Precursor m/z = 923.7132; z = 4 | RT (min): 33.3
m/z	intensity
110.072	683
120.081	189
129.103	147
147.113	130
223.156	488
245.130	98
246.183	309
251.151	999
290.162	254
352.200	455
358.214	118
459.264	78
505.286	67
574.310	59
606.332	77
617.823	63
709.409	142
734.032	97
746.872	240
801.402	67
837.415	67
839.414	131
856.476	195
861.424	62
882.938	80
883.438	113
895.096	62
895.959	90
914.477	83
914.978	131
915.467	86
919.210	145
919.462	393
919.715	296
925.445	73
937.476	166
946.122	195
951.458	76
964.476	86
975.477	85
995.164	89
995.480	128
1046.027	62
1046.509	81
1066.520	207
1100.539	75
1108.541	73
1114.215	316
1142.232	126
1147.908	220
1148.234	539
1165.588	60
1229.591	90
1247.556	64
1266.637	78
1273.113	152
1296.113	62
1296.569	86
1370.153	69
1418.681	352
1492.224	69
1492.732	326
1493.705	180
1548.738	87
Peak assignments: y1 147.11, y2 246.18, y6 3+ 245.13, y8 937.48, y9 1066.52, y10 1165.59, y11 1266.64, y13 1492.73, y13 2+ 746.87, y15 2+ 839.41, y16 2+ 895.96, y17 2+ 964.48, y18 2+ 1046.03, y21 2+ 1229.59, y22 2+ 1273.11, y24 2+ 1370.15, y25 2+ 1418.68, y25 3+ 946.12, y26 2+ 1492.22, y27 2+ 1548.74, y29 3+ 1114.22, y30 3+ 1147.91, b2 251.15, b3 352.20, b6 709.41, b7 856.48, b10 2+ 574.31, b11 2+ 617.82, b14 2+ 801.40, b15 2+ 882.94, b16 2+ 951.46, b19 2+ 1100.54, b19 3+ 734.03, y1-H2O 129.10, a2 223.16, p-H2O 4+ 919.21, p-NH3 4+ 919.46, internal PFL 358.21, internal LTPF 459.26, internal PFLF 505.29, Imm-H 110.07, Imm-F 120.08, b15 2+ iso1 883.44, p-NH3 4+ iso1 919.72, y30 3+ iso1 1148.23
Proposed peptides:
1. HLTPFLFPGHSYGFYHLGQPETVEGFTRDDVK | 99%
Modified residues: none; Calculated mass: 3690.7896 Da; Intensity explained: 83%; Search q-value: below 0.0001; From protein: Peptidase, M16 family (DVU_1430, Q72C54); Neutral mass: 3690.824 Da; Residues the ladder does not order: H1-L2, P4-F5, G9-H10, Y12-F14, G18-Q19, P20-E21, G25-F26, T27-D30

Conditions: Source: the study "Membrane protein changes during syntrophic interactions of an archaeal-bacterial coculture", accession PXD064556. Organisms in this study: Nitratidesulfovibrio vulgaris str. Hildenborough and Methanococcus maripaludis S2. Sample details: material: whole cells; medium: CCMA medium, anaerobic, 37 °C; time: stationary phase. Protease used: trypsin. Recorded with HCD fragmentation (instrument: Orbitrap Exploris 480).